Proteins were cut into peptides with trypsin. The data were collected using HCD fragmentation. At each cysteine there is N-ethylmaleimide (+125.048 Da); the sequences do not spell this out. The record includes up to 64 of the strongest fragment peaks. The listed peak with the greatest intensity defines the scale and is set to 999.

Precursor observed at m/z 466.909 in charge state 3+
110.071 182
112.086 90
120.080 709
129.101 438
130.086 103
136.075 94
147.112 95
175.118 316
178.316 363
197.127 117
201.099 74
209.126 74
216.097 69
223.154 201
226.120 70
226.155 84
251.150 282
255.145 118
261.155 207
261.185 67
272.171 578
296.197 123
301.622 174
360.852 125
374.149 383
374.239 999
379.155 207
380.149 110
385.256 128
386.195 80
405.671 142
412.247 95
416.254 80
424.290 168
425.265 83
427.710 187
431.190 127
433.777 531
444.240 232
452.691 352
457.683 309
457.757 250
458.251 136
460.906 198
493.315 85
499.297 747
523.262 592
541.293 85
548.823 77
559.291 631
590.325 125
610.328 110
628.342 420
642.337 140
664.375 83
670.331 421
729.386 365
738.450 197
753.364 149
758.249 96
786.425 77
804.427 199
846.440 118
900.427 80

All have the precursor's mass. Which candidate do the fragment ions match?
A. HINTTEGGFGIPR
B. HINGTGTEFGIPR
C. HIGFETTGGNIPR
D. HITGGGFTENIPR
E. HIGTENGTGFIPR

HITGGGFTENIPR, labeled D. Compare the matched b and y ions: 5 for A, 5 for B, 6 for C, 11 for D and 4 for E.

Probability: 99%
Annotation: 175.118 y1 +R | 272.171 y2 +P | 385.256 y3 +I | 499.297 y4 +N | 628.342 y5 +E | 729.386 y6 +T | 251.150 b2 +HI | 523.262 b6 | 670.331 b7 +F | 386.195 b8(2+) +T | 900.427 b9 +E | 255.145 y2-NH3 | 610.328 y5-H2O | 753.364 b8-H2O | 223.154 a2 | 642.337 a7 | 460.906 parent-H2O(3+) | 216.097 TGG internal | 110.071 imm H | 112.086 imm R-NH3 | 120.080 imm F